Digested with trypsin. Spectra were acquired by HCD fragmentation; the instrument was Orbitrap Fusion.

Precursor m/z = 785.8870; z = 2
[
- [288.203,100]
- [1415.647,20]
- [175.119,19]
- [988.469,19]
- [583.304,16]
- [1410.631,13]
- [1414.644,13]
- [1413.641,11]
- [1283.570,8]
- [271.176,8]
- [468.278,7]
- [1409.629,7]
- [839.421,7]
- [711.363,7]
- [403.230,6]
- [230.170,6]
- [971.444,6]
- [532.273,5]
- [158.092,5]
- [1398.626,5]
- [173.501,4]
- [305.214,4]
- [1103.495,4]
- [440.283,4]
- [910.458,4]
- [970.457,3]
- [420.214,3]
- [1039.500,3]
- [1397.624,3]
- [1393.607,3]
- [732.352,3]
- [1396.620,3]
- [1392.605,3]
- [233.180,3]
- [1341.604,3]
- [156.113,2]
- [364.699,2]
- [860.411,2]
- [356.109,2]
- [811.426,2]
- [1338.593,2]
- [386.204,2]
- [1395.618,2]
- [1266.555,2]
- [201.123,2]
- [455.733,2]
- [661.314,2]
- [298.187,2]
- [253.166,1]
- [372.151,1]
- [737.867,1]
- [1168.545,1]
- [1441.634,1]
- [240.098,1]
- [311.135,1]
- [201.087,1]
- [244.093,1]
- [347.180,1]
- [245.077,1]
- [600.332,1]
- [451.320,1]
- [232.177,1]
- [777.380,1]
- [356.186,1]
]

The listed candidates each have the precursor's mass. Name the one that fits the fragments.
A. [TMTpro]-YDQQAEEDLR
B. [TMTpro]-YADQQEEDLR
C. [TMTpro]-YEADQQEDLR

Answer: A, [TMTpro]-YDQQAEEDLR.

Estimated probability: 0.99
Fragment annotation: 158.09 [y(1)-NH3], 175.12 [y(1)], 201.09 [int AE], 244.09 [int DQ], 245.08 [int ED], 271.18 [y(2)-NH3], 288.20 [y(2)], 305.21 [whole tag], 372.15 [int DQQ], 386.20 [y(3)-NH3], 403.23 [y(3)], 440.28 [a(1)], 468.28 [b(1)], 532.27 [y(4)], 583.30 [b(2)], 661.31 [y(5)], 711.36 [b(3)], 732.35 [y(6)], 777.38 [parent-NH3++], 811.43 [a(4)], 839.42 [b(4)], 860.41 [y(7)], 910.46 [b(5)], 970.46 [y(8)-H2O], 971.44 [y(8)-NH3], 988.47 [y(8)], 1039.50 [b(6)], 1103.50 [y(9)], 1168.55 [b(7)], 1266.56 [b(8)-NH3], 1283.57 [b(8)]